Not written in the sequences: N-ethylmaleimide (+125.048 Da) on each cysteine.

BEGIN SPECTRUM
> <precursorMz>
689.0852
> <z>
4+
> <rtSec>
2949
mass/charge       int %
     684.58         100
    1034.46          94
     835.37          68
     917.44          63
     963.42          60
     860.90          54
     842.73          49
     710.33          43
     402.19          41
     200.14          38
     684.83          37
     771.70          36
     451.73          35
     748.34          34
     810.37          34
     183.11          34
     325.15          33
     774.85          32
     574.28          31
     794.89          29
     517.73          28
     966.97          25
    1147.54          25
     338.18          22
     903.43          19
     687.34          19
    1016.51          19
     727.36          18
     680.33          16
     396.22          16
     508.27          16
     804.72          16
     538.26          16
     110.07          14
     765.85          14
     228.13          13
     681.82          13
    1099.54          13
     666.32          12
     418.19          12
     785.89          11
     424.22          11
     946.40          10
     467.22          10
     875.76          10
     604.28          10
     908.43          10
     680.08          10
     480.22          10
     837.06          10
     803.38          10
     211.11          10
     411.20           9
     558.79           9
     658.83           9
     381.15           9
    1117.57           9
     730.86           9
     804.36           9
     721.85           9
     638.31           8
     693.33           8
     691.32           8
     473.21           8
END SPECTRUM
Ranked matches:
  QVNVDQHVLTAEGSQIAQSGSHEYR (0.99)
Calculated mass: 2752.3165 Da
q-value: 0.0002
Protein: phenylalanine--tRNA ligase (FGENESH: predicted gene_2.491, A0A0K3CE56)
Protein positions: 82-106
Organism: Rhodotorula toruloides
Precursor neutral mass: 2752.312 Da
Order taken from the database: D5-H7, Y24-R25
Interpreted peaks: 338.18 y2, 467.22 y3, 604.28 y4, 691.32 y5, 748.34 y6, 835.37 y7, 418.19 y7^2, 963.42 y8, 1034.46 y9, 517.73 y9^2, 1147.54 y10, 574.28 y10^2, 638.31 y11^2, 681.82 y12^2, 710.33 y13^2, 774.85 y14^2, 810.37 y15^2, 860.90 y16^2, 917.44 y17^2, 966.97 y18^2, 771.70 y21^3, 804.72 y22^3, 842.73 y23^3, 875.76 y24^3, 228.13 b2, 411.20 b7^2, 946.40 y8-17, 473.21 y8-18^2, 765.85 y14-18^2, 908.43 y17-18^2, 211.11 b2-17, 325.15 b3-17, 424.22 b4-17, 538.26 b5-18, 666.32 b6-18, 803.38 b7-18, 804.36 b7-17, 402.19 b7-18^2, 903.43 b8-17, 451.73 b8-18^2, 1016.51 b9-17, 508.27 b9-18^2, 1117.57 b10-17, 558.79 b10-18^2, 658.83 b12-18^2, 687.34 b13-18^2, 730.86 b14-18^2, 794.89 b15-18^2, 200.14 a2, 684.58 p-18^4, 684.83 p-17^4, 381.15 internal-DQH, 480.22 internal-VDQH, 110.07 immonium H

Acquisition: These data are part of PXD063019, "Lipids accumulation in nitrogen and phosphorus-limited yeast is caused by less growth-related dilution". Species listed for the study: Yarrowia lipolytica and Rhodotorula toruloides. Experimental condition: strain: IFO0880; material: cells; method: label-free data-dependent acquisition, Orbitrap Fusion Lumos. Proteins were digested with trypsin. MS/MS fragmentation: HCD.